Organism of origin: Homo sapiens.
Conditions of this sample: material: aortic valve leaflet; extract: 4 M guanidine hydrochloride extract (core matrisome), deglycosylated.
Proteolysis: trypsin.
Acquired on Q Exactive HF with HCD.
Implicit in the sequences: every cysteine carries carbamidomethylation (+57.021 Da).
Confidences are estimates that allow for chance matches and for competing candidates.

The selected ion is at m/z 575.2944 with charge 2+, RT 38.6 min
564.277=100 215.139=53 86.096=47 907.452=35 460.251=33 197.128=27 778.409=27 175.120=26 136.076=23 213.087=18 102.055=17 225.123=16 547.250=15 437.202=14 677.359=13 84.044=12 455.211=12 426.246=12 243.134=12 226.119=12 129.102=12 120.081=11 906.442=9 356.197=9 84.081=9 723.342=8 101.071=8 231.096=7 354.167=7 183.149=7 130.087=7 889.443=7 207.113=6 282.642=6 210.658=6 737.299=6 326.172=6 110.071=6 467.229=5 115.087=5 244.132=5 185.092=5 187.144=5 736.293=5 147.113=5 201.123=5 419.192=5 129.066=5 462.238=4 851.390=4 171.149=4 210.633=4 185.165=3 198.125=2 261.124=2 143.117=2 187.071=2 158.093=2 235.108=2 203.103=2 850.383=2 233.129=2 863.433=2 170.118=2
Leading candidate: EIETIPYER
Chance of being right: 99%
Elemental formula: C51H80N12O18
Share of listed intensity explained: 62%
Cleavages seen: 6 of 8
From protein: Collagen alpha-6(VI) chain (COL6A6, A6NMZ7)
Location: 1827-1835
Species: Homo sapiens
Stretches of unproven order: E1-I2, Y7-E8
What each peak is: 564.277: y4, 215.139: a2, 86.096: imm L/I, 907.452: y7, 778.409: y6, 175.120: y1, 136.076: imm Y, 213.087: int. ET-H2O, 102.055: a1, 225.123: b2-H2O, 547.250: y4-NH3, 677.359: y5, 84.044: imm E-H2O, 455.211: b4-H2O, 243.134: b2, 231.096: int. ET, 354.167: b3-H2O, 889.443: y7-H2O, 282.642: y4^2, 467.229: y3, 261.124: int. PY, 158.093: y1-NH3, 203.103: int. ET-CO, 233.129: int. PY-CO